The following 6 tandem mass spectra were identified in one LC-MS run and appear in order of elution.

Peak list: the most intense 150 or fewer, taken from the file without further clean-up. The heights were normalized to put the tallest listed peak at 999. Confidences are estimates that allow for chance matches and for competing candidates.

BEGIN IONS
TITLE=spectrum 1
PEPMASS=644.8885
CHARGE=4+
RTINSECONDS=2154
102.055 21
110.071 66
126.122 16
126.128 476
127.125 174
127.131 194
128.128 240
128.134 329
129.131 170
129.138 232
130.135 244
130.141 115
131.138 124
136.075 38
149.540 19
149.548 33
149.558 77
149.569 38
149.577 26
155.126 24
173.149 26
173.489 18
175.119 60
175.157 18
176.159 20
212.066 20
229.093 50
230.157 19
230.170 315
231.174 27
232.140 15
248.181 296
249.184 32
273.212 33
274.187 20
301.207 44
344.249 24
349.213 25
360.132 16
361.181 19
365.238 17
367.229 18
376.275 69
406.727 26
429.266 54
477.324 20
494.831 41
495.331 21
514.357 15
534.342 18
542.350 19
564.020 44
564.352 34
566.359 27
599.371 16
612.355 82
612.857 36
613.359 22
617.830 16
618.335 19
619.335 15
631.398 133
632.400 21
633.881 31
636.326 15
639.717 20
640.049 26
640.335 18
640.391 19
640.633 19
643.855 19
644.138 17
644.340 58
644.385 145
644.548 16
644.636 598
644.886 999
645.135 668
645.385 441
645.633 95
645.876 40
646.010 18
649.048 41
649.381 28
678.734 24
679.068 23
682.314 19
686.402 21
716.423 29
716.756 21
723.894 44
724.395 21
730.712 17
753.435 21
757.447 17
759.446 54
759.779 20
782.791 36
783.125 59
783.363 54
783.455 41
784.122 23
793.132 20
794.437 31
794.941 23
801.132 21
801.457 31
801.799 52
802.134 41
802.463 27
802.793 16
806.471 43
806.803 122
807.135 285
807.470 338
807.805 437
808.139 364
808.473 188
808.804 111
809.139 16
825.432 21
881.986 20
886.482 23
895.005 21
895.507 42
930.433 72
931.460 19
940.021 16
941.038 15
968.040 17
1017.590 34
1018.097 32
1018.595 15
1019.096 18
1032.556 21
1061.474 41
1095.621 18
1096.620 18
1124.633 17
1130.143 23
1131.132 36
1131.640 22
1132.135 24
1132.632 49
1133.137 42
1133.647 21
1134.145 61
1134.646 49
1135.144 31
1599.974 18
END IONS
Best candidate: [TMT6plex]-AQLGGTEAGK[TMT6plex]SEK[TMT6plex]PGTK[TMT6plex] via the M+1 peak - 0.99
Assigned peaks:
ion	m/z
y1	376.28
y2	477.32
y3	534.34
y4	631.40
y5(2+)	494.83
y10(3+)	564.02
y14(2+)	1017.59
y14(3+)	678.73
y15(3+)	716.42
b1	301.21
b2	429.27
b3	542.35
b4	599.37
b6	757.45
b7	886.48
b10(2+)	686.40
b12(2+)	794.44
b13(3+)	649.05
y2-H2O(2+)	230.16
a1	273.21
a3	514.36
precursor(4+)	644.64
immonium E	102.06
intact tag	230.17
reporter	126.12
reporter	126.13
reporter	127.13
reporter	127.13
reporter	128.13
reporter	128.13
reporter	129.13
reporter	129.14
reporter	130.14
reporter	130.14
reporter	131.14
intact tag+i	231.17
y5(2+)+i	495.33
y10(3+)+i	564.35
y4+i	632.40
precursor(4+)+i	644.89
precursor(4+)+2i	645.14
precursor(4+)+3i	645.39
b13(3+)+i	649.38
y14(3+)+i	679.07
y15(3+)+i	716.76
b12(2+)+i	794.94
y14(2+)+i	1018.10
y14(2+)+2i	1018.60
y14(2+)+3i	1019.10

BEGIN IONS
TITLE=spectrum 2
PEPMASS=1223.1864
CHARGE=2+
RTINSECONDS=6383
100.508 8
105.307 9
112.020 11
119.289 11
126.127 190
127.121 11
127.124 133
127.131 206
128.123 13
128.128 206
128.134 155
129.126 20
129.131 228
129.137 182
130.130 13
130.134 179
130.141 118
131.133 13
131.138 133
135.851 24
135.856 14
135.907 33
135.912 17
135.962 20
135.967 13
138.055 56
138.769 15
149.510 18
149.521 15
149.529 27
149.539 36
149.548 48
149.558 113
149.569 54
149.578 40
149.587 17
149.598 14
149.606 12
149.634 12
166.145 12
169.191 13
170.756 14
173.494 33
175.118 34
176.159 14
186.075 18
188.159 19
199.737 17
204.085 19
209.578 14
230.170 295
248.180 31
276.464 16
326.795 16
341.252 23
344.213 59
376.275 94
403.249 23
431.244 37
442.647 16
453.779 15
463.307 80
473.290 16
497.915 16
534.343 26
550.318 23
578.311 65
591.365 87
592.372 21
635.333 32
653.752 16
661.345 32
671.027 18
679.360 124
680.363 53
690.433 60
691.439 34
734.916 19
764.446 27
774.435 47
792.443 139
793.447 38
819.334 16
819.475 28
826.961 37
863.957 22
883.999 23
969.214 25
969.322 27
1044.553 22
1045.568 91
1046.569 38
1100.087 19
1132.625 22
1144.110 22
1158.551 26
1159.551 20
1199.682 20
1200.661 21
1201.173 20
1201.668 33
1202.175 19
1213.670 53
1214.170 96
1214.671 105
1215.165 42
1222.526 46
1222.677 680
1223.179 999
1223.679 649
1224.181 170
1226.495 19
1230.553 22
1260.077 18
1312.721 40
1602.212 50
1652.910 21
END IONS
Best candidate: [TMT6plex]-NSFTIPSRPGIPEEVGASK[TMT6plex] via the M+1 peak - 0.99
Assigned peaks:
ion	m/z
y1	376.28
y2	463.31
y3	534.34
y4	591.37
y5	690.43
y6	819.48
y8	1045.57
y11	1312.72
y12(2+)	734.92
y14	1652.91
y14(2+)	826.96
b1	344.21
b2	431.24
b3	578.31
b4	679.36
b5	792.44
b8	1132.63
b4-H2O	661.35
b5-H2O	774.44
a2	403.25
a3	550.32
a5	764.45
precursor-H2O(2+)	1213.67
precursor-NH3(2+)	1214.17
precursor(2+)	1222.68
intact tag	230.17
reporter	126.13
reporter	127.12
reporter	127.12
reporter	127.13
reporter	128.12
reporter	128.13
reporter	128.13
reporter	129.13
reporter	129.13
reporter	129.14
reporter	130.13
reporter	130.13
reporter	130.14
reporter	131.13
reporter	131.14
y4+i	592.37
b4+i	680.36
y5+i	691.44
b5+i	793.45
y8+i	1046.57
precursor-NH3(2+)+i	1214.67
precursor-NH3(2+)+2i	1215.17
precursor(2+)+i	1223.18
precursor(2+)+2i	1223.68
precursor(2+)+3i	1224.18

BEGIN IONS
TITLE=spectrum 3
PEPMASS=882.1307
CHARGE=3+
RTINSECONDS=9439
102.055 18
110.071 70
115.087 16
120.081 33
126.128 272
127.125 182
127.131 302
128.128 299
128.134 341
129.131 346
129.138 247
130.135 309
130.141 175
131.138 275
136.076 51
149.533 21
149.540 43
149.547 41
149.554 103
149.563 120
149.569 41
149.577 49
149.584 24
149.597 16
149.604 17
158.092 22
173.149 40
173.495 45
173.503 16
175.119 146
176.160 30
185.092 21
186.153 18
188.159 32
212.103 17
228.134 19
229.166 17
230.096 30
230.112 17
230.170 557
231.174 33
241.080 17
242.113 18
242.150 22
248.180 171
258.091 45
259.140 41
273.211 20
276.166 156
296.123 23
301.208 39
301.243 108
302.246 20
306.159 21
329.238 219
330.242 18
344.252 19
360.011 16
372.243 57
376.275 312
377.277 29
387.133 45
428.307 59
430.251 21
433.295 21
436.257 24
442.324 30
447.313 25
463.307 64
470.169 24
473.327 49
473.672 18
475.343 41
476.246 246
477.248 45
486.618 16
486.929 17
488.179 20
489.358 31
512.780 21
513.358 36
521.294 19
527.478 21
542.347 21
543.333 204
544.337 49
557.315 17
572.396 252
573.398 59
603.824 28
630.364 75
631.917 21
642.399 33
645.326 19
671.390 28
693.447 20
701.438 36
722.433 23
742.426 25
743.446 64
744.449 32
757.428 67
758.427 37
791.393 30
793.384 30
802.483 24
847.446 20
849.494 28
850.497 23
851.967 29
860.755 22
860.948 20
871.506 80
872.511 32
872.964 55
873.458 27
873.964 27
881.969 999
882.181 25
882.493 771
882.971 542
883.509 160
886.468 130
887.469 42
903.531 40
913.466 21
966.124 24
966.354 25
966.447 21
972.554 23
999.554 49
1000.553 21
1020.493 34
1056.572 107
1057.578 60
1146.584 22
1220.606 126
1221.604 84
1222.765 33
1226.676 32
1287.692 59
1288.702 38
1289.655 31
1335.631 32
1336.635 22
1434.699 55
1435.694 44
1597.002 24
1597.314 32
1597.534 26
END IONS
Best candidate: [TMT6plex]-VLAEN[Deamidated]EIGIGEPC[Carbamidomethyl]ETTEPVK[TMT6plex] - 0.99
Assigned peaks:
ion	m/z
y1	376.28
y2	475.34
y3	572.40
y4	701.44
y5	802.48
y6	903.53
y9	1289.66
y9(2+)	645.33
b1	329.24
b2	442.32
b3	513.36
b4	642.40
b5	757.43
b6	886.47
b7	999.55
b8	1056.57
b10	1226.68
a1	301.24
internal GIG	228.13
internal EPC[Carbamidomethyl]	387.13
internal PC[Carbamidomethyl]ET	488.18
immonium E	102.06
intact tag	230.17
reporter	126.13
reporter	127.13
reporter	127.13
reporter	128.13
reporter	128.13
reporter	129.13
reporter	129.14
reporter	130.14
reporter	130.14
reporter	131.14
intact tag+i	231.17
a1+i	302.25
b1+i	330.24
y1+i	377.28
y3+i	573.40
b5+i	758.43
b6+i	887.47
b7+i	1000.55
b8+i	1057.58

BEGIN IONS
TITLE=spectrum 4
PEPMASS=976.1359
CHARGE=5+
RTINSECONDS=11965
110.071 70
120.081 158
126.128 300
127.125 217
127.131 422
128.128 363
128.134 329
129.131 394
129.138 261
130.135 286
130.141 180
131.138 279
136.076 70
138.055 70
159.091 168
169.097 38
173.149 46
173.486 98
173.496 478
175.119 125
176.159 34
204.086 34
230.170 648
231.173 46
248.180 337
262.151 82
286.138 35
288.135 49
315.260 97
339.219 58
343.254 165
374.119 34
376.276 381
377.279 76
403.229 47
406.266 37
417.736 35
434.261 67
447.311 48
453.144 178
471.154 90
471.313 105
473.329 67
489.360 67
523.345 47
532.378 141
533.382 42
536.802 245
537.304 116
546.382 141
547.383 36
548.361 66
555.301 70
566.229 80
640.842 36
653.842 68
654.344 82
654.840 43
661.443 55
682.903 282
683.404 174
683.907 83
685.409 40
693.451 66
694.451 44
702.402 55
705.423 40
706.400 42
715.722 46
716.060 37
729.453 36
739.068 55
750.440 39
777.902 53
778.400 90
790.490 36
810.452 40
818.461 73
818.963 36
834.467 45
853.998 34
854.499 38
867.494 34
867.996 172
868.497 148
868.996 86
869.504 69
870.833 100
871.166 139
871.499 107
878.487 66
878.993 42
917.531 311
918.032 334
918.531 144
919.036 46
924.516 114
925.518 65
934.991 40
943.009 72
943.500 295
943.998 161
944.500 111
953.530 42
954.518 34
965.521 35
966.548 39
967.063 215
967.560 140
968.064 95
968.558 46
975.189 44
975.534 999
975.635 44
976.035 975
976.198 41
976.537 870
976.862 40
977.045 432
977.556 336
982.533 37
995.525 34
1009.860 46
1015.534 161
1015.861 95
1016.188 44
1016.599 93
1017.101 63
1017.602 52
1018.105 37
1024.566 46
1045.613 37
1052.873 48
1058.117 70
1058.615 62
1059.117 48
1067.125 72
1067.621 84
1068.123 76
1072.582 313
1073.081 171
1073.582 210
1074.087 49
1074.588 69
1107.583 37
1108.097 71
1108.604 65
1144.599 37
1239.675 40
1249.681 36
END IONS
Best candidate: [TMT6plex]-GFPEVTFK[TMT6plex]PSSVVVVTWENVAPYQGPGK[TMT6plex]DPAQEDK[TMT6plex]R via the M+1 peak - 0.85
Assigned peaks:
ion	m/z
y1	175.12
y2	532.38
y7(2+)	536.80
y12(2+)	878.49
y16(2+)	1108.10
y16(3+)	739.07
b2	434.26
b8(2+)	682.90
b11(2+)	818.46
b12(2+)	868.00
b13(2+)	917.53
b14(2+)	967.06
b15(2+)	1016.60
b16(2+)	1067.13
y14-NH3(2+)	1015.53
b16-H2O(2+)	1058.12
a2	406.27
immonium F	120.08
immonium Y	136.08
immonium W	159.09
intact tag	230.17
reporter	126.13
reporter	127.13
reporter	127.13
reporter	128.13
reporter	128.13
reporter	129.13
reporter	129.14
reporter	130.14
reporter	130.14
reporter	131.14
intact tag+i	231.17
y2+i	533.38
y7(2+)+i	537.30
b8(2+)+i	683.40
b8(2+)+2i	683.91
b11(2+)+i	818.96
b12(2+)+i	868.50
b12(2+)+2i	869.00
b12(2+)+3i	869.50
y12(2+)+i	878.99
b13(2+)+i	918.03
b13(2+)+2i	918.53
b13(2+)+3i	919.04
b14(2+)+i	967.56
b14(2+)+2i	968.06
b14(2+)+3i	968.56
b15(2+)+i	1017.10
b15(2+)+2i	1017.60
b15(2+)+3i	1018.11
b16-H2O(2+)+i	1058.62
b16-H2O(2+)+2i	1059.12
b16(2+)+i	1067.62
b16(2+)+2i	1068.12
y16(2+)+i	1108.60

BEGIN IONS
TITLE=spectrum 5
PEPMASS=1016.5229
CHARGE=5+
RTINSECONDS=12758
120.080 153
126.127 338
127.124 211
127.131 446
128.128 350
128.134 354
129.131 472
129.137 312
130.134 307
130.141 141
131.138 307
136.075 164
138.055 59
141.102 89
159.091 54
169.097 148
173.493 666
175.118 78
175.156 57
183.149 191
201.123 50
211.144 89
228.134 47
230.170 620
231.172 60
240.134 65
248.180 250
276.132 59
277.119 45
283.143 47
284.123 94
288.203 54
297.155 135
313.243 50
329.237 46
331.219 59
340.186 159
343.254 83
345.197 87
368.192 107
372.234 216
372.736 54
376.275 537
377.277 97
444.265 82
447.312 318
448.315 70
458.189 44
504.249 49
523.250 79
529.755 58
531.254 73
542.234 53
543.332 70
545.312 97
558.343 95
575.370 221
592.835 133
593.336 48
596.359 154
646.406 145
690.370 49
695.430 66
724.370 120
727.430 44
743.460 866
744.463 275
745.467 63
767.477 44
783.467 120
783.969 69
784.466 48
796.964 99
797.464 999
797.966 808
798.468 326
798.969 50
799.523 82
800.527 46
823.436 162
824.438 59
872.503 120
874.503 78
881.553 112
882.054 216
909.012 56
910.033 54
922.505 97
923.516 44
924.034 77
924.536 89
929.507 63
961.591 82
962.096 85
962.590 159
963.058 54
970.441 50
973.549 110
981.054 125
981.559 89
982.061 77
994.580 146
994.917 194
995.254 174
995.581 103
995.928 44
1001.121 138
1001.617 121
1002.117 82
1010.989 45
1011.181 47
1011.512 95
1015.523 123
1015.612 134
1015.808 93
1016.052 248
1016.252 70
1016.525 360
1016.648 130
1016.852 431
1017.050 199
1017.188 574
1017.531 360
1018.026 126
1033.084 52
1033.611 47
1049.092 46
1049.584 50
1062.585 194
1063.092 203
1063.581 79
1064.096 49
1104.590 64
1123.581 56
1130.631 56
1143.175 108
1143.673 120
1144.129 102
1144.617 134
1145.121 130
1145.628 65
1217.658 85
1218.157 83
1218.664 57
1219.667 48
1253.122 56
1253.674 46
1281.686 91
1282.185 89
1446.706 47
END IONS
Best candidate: [TMT6plex]-TTEYVVSNLK[TMT6plex]PGVNYYFQVSAVNC[Carbamidomethyl]AGQGEPIEMTEPAQAK[TMT6plex] via the M+1 peak - 0.90; else [TMT6plex]-TTEYVVSNLK[TMT6plex]PGVNYYFQVSAVN[Deamidated]C[Carbamidomethyl]AGQGEPIEMTEPAQAK[TMT6plex] - 0.05
Either deamidation, or the instrument picked a heavier isotope.
Assigned peaks for the leading candidate:
ion	m/z
y1	376.28
y2	447.31
y3	575.37
y4	646.41
y5	743.46
y5(2+)	372.23
y6	872.50
y7	973.55
y8	1104.59
b1	331.22
b4	724.37
b5	823.44
b6	922.51
b8	1123.58
b10(2+)	797.46
b12(2+)	874.50
b13(2+)	924.03
b14(2+)	981.05
b15(2+)	1062.59
b16(2+)	1144.13
b17(2+)	1217.66
b18(2+)	1281.69
y3-NH3	558.34
internal PA-CO	141.10
internal PA	169.10
internal PI-CO	183.15
internal PI	211.14
internal NL	228.13
internal FQ	276.13
internal GEP	284.12
internal PAQ	297.16
internal EPI	340.19
internal PGVN	368.19
internal PGVNY	531.25
immonium F	120.08
immonium Y	136.08
intact tag	230.17
reporter	126.13
reporter	127.12
reporter	127.13
reporter	128.13
reporter	128.13
reporter	129.13
reporter	129.14
reporter	130.13
reporter	130.14
reporter	131.14
intact tag+i	231.17
y5(2+)+i	372.74
y1+i	377.28
y2+i	448.32
y5+i	744.46
y5+2i	745.47
b10(2+)+i	797.97
b10(2+)+2i	798.47
b10(2+)+3i	798.97
b5+i	824.44
b6+i	923.52
b13(2+)+i	924.54
b14(2+)+i	981.56
b14(2+)+2i	982.06
b15(2+)+i	1063.09
b17(2+)+i	1218.16
b17(2+)+2i	1218.66
b18(2+)+i	1282.19

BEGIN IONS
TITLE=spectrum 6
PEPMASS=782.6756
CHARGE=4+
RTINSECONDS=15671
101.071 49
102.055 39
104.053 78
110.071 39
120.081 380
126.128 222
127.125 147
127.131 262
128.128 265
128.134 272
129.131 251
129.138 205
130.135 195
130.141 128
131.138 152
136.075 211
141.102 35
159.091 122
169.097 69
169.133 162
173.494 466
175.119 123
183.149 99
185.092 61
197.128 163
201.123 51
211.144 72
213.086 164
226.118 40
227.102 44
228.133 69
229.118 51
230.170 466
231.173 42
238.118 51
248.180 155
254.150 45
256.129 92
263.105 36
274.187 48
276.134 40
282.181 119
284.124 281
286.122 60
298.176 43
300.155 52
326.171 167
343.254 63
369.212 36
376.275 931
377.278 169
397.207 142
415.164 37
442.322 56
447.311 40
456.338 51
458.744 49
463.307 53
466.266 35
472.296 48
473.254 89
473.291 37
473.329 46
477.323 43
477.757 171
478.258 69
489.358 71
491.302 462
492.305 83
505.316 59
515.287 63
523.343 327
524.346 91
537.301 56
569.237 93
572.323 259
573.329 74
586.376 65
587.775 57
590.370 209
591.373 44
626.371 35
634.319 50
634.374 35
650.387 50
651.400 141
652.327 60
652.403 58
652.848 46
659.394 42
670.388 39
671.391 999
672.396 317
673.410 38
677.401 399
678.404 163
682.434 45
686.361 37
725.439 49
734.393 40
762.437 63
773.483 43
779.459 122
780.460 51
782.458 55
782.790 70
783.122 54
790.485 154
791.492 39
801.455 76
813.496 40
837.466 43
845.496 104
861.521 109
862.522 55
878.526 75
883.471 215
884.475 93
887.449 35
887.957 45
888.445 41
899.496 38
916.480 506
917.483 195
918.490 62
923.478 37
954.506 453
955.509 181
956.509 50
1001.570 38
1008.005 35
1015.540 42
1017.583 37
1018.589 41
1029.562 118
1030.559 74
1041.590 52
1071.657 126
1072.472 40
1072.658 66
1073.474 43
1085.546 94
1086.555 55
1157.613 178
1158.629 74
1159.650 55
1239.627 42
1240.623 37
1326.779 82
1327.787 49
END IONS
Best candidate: [TMT6plex]-NEVVPDAMATFPVEAPASPLALSVDK[TMT6plex] via the M+1 peak - 0.99
Assigned peaks:
ion	m/z
y1	376.28
y2	491.30
y3	590.37
y4	677.40
y5	790.49
y6	861.52
y8	1071.66
y11	1326.78
b2	473.25
b3	572.32
b4	671.39
b6	883.47
b7	954.51
b8	1085.55
y2-H2O	473.29
y4-H2O	659.39
b10-H2O	1239.63
internal AP-CO	141.10
internal AP	169.10
internal VP-CO	169.13
internal PL-CO	183.15
internal SP	185.09
internal VP	197.13
internal LS	201.12
internal PL	211.14
internal PD	213.09
internal EV	229.12
internal PAS-H2O	238.12
internal PAS	256.13
internal PLA	282.18
internal PDA	284.12
internal SPL	298.18
internal VEA	300.16
internal PVE	326.17
internal ASPL	369.21
internal PVEA	397.21
internal PDAM	415.16
internal PASPL	466.27
internal PASPLA	537.30
immonium E	102.06
immonium M	104.05
immonium F	120.08
intact tag	230.17
reporter	126.13
reporter	127.13
reporter	127.13
reporter	128.13
reporter	128.13
reporter	129.13
reporter	129.14
reporter	130.14
reporter	130.14
reporter	131.14
intact tag+i	231.17
y1+i	377.28
y2+i	492.31
b3+i	573.33
y3+i	591.37
b4+i	672.40
y4+i	678.40
y5+i	791.49
y6+i	862.52
b6+i	884.48
b7+i	955.51
b7+2i	956.51
y8+i	1072.66
b8+i	1086.56
b10-H2O+i	1240.62
y11+i	1327.79

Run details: Sample organism: Sus scrofa domesticus. Experimental condition: strain: Large White; material: myocardial tissue. The enzyme used for digestion was trypsin. Instrument: Orbitrap Fusion, HCD.